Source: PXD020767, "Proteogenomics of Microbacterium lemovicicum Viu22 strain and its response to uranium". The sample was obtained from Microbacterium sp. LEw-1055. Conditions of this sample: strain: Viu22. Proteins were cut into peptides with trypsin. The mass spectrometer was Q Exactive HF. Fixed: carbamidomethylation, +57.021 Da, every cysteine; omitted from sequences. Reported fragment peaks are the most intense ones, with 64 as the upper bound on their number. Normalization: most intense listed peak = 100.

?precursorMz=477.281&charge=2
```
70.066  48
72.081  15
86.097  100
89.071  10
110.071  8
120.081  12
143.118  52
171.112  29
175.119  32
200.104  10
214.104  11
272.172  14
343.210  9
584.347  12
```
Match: GLAQQLAPR
Certainty: 99%
Close rivals: none close
Elemental formula: C41H72N14O12
Theoretical neutral mass: 952.5454 Da
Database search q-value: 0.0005
Stretches of unproven order: G1-L2, A3-Q4, Q5-L6
Marked peaks: 175.119 y1 +R | 272.172 y2 +P | 343.210 y3 +A | 584.347 y5 +QL | 171.112 b2 +GL | 143.118 a2 | 200.104 int(AQ) | 70.066 P immonium | 86.097 L/I immonium